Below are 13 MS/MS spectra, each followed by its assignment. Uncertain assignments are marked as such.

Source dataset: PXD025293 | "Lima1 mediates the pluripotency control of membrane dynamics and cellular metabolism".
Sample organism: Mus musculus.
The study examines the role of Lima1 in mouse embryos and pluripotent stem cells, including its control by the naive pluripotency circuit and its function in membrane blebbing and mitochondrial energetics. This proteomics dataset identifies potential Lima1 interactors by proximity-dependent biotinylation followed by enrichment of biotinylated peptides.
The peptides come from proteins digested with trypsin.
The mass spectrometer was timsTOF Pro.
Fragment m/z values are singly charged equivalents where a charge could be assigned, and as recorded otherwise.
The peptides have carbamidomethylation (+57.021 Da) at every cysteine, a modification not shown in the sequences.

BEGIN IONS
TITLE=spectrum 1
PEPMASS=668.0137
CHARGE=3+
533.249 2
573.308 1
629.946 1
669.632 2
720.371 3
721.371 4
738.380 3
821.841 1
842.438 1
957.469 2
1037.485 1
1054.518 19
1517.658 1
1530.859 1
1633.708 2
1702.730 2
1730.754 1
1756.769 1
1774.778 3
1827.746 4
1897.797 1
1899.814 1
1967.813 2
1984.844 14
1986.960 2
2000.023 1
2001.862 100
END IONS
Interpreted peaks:
842.44,y6
957.47,y7 +D
1054.52,y8 +P
738.38,b6
1037.49,y8-NH3
573.31,b5-H2O
720.37,b6-H2O
Candidate sequences:
1. NLYVTFPIPDLQQYYK, probable, 90%
Formula: C97H140N20O26
From protein: Insulin-degrading enzyme (Ide, Q9JHR7)

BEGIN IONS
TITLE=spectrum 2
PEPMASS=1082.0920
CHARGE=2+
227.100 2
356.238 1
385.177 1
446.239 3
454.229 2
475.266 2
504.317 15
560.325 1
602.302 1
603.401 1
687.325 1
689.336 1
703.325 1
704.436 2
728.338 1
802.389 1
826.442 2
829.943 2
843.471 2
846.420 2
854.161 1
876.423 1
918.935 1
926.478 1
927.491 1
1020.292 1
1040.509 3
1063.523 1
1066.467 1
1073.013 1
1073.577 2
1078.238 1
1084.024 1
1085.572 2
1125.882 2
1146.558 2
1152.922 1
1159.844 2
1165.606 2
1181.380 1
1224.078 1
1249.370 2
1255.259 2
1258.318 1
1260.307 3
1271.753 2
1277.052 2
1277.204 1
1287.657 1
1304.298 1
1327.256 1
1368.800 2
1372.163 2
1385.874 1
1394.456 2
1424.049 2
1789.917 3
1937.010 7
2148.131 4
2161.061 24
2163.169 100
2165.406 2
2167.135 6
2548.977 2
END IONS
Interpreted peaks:
504.32,y4
704.44,y6 +TV
1789.92,y16
1937.01,y17 +F
843.47,b8
1165.61,b11 +ANH
829.94,y15-NH3²⁺
356.24,b3-H2O
826.44,b8-NH3
1073.58,precursor-NH3²⁺
2163.17,precursor
Candidate sequences:
1. LLFNAGNIANHFFTVPFLK, probable, 90%
Formula: C106H155N25O24
From protein: UDP-N-acetylhexosamine pyrophosphorylase (Uap1, Q91YN5)

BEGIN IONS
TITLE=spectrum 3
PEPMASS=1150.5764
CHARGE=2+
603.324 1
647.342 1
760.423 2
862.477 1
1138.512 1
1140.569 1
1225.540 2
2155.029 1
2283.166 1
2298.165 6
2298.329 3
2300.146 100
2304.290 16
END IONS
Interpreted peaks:
603.32,y5
1138.51,y10
1225.54,y11 +S
647.34,b6
760.42,b7 +L
2300.15,precursor
Candidate sequences:
1. AVTFIDLTTLSGDDTFSNVQR, probable, 90%
Formula: C100H158N26O36
From protein: Deoxyribose-phosphate aldolase (Dera, Q91YP3)

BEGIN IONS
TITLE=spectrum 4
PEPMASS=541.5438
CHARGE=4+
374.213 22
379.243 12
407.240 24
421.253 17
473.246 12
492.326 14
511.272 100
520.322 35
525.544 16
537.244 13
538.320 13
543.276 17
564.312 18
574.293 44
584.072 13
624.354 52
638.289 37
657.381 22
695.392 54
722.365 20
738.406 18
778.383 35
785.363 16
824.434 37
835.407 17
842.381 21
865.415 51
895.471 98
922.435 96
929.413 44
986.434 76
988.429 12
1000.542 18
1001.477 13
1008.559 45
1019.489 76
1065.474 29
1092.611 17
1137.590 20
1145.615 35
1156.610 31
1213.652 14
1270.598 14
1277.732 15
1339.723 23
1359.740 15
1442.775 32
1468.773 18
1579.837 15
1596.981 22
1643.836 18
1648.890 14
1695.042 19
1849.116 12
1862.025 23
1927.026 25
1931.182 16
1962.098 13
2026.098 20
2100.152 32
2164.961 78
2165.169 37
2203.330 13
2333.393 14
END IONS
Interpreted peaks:
374.21,y3 +QAR
511.27,y4 +H
624.35,y5 +L
695.39,y6 +A
824.43,y7 +E
895.47,y8 +A
1008.56,y9 +L
1145.62,y10 +H
1359.74,y12 +LT
1643.84,y14 +HM(ox)
1927.03,y17 +GLI
2026.10,y18 +V
407.24,b4
520.32,b5 +I
657.38,b6 +H
1339.72,b12
1468.77,b13 +E
1442.78,y13-CH4SO
1579.84,y14-CH4SO
1962.10,y18-CH4SO
1000.54,b9-H2O
1137.59,b10-H2O
379.24,a4
492.33,a5
525.54,precursor-CH4SO⁴⁺
421.25,internal GLIH
Candidate sequences:
1. HVGLIHM(ox)LTHLAEALHQAR, confident, 99%
Formula: C95H155N31O25S
From protein: Chitinase domain-containing protein 1 (Chid1, Q922Q9)

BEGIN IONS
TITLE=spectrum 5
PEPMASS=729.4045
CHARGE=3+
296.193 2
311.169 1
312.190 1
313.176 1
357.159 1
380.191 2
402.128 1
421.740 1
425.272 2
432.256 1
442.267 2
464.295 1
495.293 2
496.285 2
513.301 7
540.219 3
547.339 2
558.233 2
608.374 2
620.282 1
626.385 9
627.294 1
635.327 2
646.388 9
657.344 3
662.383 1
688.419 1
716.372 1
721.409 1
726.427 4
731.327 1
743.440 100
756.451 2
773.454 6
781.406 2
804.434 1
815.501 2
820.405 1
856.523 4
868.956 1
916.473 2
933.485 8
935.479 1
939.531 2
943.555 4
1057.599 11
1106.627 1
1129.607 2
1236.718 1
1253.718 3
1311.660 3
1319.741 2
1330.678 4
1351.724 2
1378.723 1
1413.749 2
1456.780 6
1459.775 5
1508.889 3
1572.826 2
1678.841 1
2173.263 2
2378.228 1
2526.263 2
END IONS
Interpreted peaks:
432.26,y4
646.39,y6 +TL
743.44,y7 +P
856.52,y8 +I
943.56,y9 +S
1057.60,y10 +N
1253.72,y12 +PV
1413.75,y13 +C
442.27,b4
513.30,b5 +A
626.39,b6 +L
773.45,b7 +F
933.49,b8 +C
1129.61,b10 +PV
1330.68,b12 +NS
296.19,b3-H2O
495.29,b5-H2O
608.37,b6-H2O
311.17,internal PVN
312.19,internal IPT
357.16,internal CPV
425.27,internal IPTL
Candidate sequences:
1. LTVQALFCPVNSIPTLLSGR, confident, 99%
Formula: C98H164N26O28S
From protein: Cationic amino acid transporter 3 (Slc7a3, P70423)

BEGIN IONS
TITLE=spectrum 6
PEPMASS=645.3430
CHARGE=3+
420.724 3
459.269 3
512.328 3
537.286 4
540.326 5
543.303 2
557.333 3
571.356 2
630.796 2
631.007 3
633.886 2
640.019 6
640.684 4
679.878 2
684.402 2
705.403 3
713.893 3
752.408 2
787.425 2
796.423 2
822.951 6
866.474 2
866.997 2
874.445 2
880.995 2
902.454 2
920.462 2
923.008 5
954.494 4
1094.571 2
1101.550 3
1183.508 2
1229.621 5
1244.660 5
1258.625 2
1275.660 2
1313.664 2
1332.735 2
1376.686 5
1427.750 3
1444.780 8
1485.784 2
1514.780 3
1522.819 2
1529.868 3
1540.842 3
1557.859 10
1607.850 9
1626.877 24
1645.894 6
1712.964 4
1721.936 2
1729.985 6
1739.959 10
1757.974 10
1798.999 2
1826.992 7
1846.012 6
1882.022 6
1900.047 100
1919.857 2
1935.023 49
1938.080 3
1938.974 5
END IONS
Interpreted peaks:
459.27,y4
705.40,y6 +FV
1094.57,y9 +NFQ
540.33,b5
420.72,b7²⁺ +HY
954.49,b8 +N
1101.55,b9 +F
1229.62,b10 +Q
1376.69,b11 +F
512.33,a5
Candidate sequences:
1. RAQLAHYNFQFVVGQR, probable, 90%
Formula: C88H132N28O22
From protein: Threonine--tRNA ligase, mitochondrial (Tars2, Q3UQ84)

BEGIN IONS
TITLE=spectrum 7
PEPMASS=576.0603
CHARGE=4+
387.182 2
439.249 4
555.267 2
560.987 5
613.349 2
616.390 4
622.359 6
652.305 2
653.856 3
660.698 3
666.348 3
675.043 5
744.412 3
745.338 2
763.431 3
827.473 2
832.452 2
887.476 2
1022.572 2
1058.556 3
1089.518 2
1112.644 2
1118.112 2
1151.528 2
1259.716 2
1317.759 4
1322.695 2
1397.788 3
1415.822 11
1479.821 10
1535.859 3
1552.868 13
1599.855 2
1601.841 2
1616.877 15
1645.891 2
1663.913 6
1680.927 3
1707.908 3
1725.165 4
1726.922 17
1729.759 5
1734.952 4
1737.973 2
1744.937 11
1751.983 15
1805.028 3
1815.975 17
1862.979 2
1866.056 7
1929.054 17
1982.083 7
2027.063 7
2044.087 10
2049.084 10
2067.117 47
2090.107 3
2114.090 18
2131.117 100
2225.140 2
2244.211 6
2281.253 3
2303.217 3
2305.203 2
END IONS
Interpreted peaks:
616.39,y5
1479.82,y12
1616.88,y13 +H
1744.94,y14 +Q
1815.98,y15 +A
1929.05,y16 +L
2044.09,y17 +D
2131.12,y18 +S
2244.21,y19 +I
1415.82,y12-CH4SO
1599.86,y13-NH3
1726.92,y14-H2O
1751.98,y15-CH4SO
2027.06,y17-NH3
2067.12,y18-CH4SO
2114.09,y18-NH3
Candidate sequences:
1. GISDLAQHYLM(ox)RANVTAIRR, probable, 90%
Formula: C98H165N33O29S
From protein: T-complex protein 1 subunit gamma (Cct3, P80318)

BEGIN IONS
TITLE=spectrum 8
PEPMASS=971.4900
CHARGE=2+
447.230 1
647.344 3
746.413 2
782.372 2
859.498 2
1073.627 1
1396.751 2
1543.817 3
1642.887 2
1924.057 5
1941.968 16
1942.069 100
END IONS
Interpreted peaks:
782.37,y6
1941.97,precursor
Candidate sequences:
1. FAYIQVTHVTPFFDEK, possible, 60%

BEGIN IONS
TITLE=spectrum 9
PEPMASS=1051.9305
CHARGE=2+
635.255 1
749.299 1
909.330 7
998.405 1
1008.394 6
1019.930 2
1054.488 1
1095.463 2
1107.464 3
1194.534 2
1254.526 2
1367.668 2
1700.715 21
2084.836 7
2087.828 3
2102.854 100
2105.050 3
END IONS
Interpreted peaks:
635.26,y5
749.30,y6 +N
909.33,y7 +C
1008.39,y8 +V
1107.46,y9 +V
1254.53,y10 +F
1700.72,y14
1095.46,b10
1194.53,b11 +V
1019.93,precursor-CH4SO²⁺
2102.85,precursor
Candidate sequences:
1. SADEPM(ox)TTFVVCNECGNR, probable, 90%
Formula: C83H131N25O33S3
From protein: Transcription elongation factor A protein 1 (Tcea1, P10711)

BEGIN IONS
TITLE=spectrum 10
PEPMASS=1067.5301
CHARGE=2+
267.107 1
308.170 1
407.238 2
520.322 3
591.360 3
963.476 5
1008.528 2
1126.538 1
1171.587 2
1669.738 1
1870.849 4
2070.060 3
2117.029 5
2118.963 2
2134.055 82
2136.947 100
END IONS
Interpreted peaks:
963.48,y8
1126.54,y9 +Y
308.17,b3 +GHI
407.24,b4 +V
520.32,b5 +L
591.36,b6 +A
1008.53,b10
1171.59,b11 +Y
2134.06,precursor
Candidate sequences:
1. GHIVLAGM(ox)NVYPSEFENIK, probable, 90%
Formula: C96H148N24O29S
From protein: Protein disulfide-isomerase A5 (Pdia5, Q921X9)

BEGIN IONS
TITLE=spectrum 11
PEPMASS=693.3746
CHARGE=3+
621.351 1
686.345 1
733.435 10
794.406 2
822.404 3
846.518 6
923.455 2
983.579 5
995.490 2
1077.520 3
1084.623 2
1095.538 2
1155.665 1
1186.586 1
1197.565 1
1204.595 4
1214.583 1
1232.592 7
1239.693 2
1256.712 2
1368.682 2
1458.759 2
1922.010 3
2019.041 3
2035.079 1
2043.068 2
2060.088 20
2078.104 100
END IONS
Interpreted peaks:
733.44,y6
846.52,y7 +I
983.58,y8 +H
1084.62,y9 +T
1155.67,y10 +A
1256.71,y11 +T
1922.01,y17
822.40,b7
923.46,b8 +T
1095.54,b10 +AT
1232.59,b11 +H
1458.76,b13 +IL
1239.69,y11-NH3
1077.52,b10-H2O
1214.58,b11-H2O
794.41,a7
1204.60,a11
2078.10,precursor
Candidate sequences:
1. RPVMSNHTATHILNFALR, probable, 90%
Formula: C91H148N30O24S
From protein: Alanine--tRNA ligase, cytoplasmic (Aars1, Q8BGQ7)

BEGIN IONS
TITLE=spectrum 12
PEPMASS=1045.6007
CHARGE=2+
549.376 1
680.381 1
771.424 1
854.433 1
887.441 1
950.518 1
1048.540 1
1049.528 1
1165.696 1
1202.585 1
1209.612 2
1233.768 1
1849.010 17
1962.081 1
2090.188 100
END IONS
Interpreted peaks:
771.42,y13²⁺
1849.01,y16 +PPL
1962.08,y17 +L
549.38,b5
2090.19,precursor
Candidate sequences:
1. KLPPLPLTLSLCAFLNHR, possible, 60%

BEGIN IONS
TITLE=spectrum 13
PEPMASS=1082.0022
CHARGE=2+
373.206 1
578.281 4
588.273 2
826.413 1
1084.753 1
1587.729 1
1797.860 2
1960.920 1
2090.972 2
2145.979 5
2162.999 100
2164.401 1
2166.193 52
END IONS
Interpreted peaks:
588.27,y6
826.41,b8
2163.00,precursor
Candidate sequences:
1. VPSSCPVVTVDGYVDPSGGDR, possible, 60%